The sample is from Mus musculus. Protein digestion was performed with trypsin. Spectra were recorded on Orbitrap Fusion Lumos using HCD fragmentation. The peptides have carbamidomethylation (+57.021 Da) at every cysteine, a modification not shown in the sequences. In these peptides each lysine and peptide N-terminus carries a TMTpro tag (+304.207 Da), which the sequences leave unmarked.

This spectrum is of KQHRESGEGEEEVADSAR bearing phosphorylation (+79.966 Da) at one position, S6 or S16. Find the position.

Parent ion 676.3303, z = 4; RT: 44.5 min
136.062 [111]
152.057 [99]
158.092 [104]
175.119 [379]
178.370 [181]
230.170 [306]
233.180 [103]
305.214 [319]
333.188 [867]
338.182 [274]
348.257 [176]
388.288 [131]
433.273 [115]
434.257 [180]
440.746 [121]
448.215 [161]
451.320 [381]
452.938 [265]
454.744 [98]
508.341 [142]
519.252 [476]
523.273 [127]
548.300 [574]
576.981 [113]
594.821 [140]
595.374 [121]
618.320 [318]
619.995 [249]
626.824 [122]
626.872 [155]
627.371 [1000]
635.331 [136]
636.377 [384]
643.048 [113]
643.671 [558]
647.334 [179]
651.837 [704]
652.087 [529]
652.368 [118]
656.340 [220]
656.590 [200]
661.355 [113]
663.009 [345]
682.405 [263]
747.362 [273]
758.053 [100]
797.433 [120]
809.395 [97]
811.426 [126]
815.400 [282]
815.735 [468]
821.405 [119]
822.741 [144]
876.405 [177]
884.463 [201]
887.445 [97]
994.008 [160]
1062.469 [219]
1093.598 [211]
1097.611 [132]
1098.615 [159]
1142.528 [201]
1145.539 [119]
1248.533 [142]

Modification site S6, peptide KQHRES(ph)GEGEEEVADSAR. A modification at S6 accounts for y3 at 333.188, y5 at 519.252 and y6 at 618.320, whereas one at S16 does not.

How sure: high, 98%
Fragment matches:
158.092  y1-NH3
175.119  y1
305.214  tag ion
333.188  y3
448.215  y4
519.252  y5
618.320  y6
651.837  p-H3PO4++++
652.087  p-H3PO4++++ isotope
747.362  y7
876.405  y8
994.008  b12-H3PO4++
1062.469  y10
1248.533  y12